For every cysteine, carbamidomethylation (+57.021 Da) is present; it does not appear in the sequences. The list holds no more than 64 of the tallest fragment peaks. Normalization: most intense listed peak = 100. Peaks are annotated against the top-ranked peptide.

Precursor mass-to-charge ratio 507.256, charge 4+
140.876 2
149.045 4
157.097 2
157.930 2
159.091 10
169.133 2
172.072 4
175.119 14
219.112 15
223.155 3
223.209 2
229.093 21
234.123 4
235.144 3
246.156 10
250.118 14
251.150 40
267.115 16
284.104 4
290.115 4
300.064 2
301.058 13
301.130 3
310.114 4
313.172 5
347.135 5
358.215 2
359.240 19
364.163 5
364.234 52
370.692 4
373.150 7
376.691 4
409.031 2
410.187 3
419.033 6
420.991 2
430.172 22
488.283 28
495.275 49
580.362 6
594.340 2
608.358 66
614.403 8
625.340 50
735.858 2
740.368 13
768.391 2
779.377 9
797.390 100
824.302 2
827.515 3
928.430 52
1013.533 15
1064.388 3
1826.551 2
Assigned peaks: 175.119 [y1], 246.156 [y2], 359.240 [y3], 488.283 [y4], 625.340 [y5], 313.172 [y5++], 740.368 [y6], 370.692 [y6++], 797.390 [y7], 928.430 [y8], 251.150 [b2], 364.234 [b3], 495.275 [b4], 608.358 [b5], 779.377 [y7-H2O], 223.155 [a2], 580.362 [a5], 157.097 [internal VG], 172.072 [internal GN], 229.093 [internal GGN], 310.114 [internal GN(+0.98)H], 358.215 [internal LML]
Ranked matches:
1. IHLMLVGGNYMGN(+0.98)HELAR, firm, 99%
PTMs: deamidation on N13; Formula: C88H140N26O25S2; Cleavages seen: 12 of 17; From protein: Uncharacterized protein (NVIE_014250, A0A060HK41); Position in protein: 51-68; Organism: Nitrososphaera viennensis; Neutral mass: 2024.995 Da

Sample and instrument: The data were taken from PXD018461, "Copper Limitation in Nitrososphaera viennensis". The origin of the sample is Nitrososphaera viennensis EN76. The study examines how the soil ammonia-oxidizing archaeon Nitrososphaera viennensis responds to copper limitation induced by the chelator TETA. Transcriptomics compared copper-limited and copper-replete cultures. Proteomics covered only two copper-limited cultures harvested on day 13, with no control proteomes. Experimental condition: strain: EN76; material: cells; treatment: copper limitation (TETA chelator); time: 13 days; extract: TRIzol protein extract. Protease: trypsin. Spectra were acquired on Q Exactive Plus. Multiply charged fragments may be listed at their singly charged m/z, since the data were charge-deconvoluted.